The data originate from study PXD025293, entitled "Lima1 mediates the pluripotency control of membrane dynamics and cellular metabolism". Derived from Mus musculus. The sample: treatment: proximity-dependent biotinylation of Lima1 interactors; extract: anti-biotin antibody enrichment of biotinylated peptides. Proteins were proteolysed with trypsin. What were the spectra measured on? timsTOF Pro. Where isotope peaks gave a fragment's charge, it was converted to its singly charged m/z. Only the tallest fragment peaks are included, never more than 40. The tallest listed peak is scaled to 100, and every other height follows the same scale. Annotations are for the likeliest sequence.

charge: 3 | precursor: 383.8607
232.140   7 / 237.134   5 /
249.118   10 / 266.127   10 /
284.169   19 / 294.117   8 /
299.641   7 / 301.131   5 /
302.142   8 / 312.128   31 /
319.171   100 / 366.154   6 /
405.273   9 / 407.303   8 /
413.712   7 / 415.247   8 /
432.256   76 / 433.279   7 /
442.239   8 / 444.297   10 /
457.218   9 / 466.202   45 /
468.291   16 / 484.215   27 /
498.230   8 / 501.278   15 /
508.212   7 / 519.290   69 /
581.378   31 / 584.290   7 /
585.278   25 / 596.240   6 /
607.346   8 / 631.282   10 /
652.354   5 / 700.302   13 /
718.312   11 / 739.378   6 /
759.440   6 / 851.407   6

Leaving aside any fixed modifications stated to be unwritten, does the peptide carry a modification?
No, nothing to report.

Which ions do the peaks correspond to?
232.140 [y2 +GR]; 319.171 [y3 +S]; 432.256 [y4 +L]; 519.290 [y5 +S]; 312.128 [b3 +SSH]; 484.215 [b5 +AT]; 631.282 [b6 +F]; 718.312 [b7 +S]; 302.142 [y3-NH3]; 501.278 [y5-H2O]; 294.117 [b3-H2O]; 466.202 [b5-H2O]; 700.302 [b7-H2O]; 457.218 [internal HATF]

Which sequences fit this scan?
SSHATFSLSGR (prob. 99%)